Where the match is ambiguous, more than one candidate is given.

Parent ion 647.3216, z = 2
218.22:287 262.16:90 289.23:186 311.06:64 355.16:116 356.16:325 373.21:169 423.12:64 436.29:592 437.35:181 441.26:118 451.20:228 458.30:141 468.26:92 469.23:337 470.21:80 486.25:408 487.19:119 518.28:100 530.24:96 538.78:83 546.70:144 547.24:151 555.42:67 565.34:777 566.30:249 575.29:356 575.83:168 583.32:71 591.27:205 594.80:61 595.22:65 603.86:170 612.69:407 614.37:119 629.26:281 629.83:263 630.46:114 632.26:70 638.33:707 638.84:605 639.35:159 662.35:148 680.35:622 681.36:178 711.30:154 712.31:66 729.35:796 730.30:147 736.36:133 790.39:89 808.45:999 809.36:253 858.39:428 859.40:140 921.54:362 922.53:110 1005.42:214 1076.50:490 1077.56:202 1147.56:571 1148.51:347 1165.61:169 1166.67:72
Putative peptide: SGGGNIKDEFAAK
Match probability: 99%
Error: -5.7 ppm | Matched intensity: 76% | Cleavages seen: 11 of 12 | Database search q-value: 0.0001 | Source protein: Peptidyl-prolyl cis-trans isomerase (AB1Y20_010968, A0AB34ILJ8) | Protein positions: 91-103 | Observed mass: 1292.629 Da | Order not shown by the fragments: none
Fragment assignments:
218.22: y2
289.23: y3
436.29: y4
565.34: y5
680.35: y6
808.45: y7
921.54: y8
518.28: y9++
575.29: y11++
603.86: y12++
373.21: b5
486.25: b6
614.37: b7
729.35: b8
858.39: b9
1005.42: b10
1076.50: b11
1147.56: b12
662.35: y6-H2O
790.39: y7-H2O
594.80: y12-H2O++
355.16: b5-H2O
356.16: b5-NH3
468.26: b6-H2O
469.23: b6-NH3
711.30: b8-H2O
458.30: a6
547.24: y5-H2O or y10++
638.33: parent-H2O++
437.35: y4 isotope
470.21: b6-NH3 isotope
487.19: b6 isotope
566.30: y5 isotope
681.36: y6 isotope
730.30: b8 isotope
809.36: y7 isotope
859.40: b9 isotope
922.53: y8 isotope
1077.56: b11 isotope
1148.51: b12 isotope

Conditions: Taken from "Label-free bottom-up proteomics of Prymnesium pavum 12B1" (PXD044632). The sample analysed here came from Prymnesium parvum. Sample conditions: strain: 12B1; material: lyophilized cell pellet; extract: tryptic peptides (urea/SDS lysate). Enzyme used for proteolysis: trypsin. The peptide ions were fragmented by CID; the mass spectrometer was Orbitrap Fusion. The fragment scans are low resolution (about ±0.5 m/z).